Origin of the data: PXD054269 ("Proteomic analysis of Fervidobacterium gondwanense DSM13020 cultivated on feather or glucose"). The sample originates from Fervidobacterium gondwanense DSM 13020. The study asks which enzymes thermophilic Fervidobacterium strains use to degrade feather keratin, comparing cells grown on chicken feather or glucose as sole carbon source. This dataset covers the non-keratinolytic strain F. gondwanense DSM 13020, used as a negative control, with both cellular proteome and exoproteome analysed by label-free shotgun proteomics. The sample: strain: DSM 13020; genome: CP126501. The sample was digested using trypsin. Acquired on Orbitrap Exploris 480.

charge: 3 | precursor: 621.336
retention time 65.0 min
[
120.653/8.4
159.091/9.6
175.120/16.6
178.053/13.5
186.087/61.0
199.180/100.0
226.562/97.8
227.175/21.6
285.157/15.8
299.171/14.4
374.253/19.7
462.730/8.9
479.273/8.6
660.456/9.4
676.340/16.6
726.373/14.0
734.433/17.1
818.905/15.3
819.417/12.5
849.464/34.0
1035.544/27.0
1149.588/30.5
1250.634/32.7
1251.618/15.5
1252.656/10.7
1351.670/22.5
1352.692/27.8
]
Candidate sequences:
* IIGQVTTNWDFNVAKR, 0.99
Modified residues: none | Theoretical neutral mass: 1860.9846 Da | Share of listed intensity explained: 64% | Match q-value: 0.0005 | Source protein: Monosaccharide ABC transporter substrate-binding protein, CUT2 family (SAMN02745226_00333, A0A1M7RY77) | Precursor neutral mass: 1860.986 Da | Residues whose order the peaks leave open: G3-V5, F11-V13, A14-K15
Annotated peaks:
m/z 175.120: y1
m/z 374.253: y3
m/z 734.433: y6
m/z 849.464: y7
m/z 1035.544: y8
m/z 1149.588: y9
m/z 1250.634: y10
m/z 1351.670: y11
m/z 676.340: y11 2+
m/z 227.175: b2
m/z 199.180: a2
m/z 186.087: GQ internal
m/z 285.157: GQV internal
m/z 299.171: IGQ internal
m/z 159.091: imm. W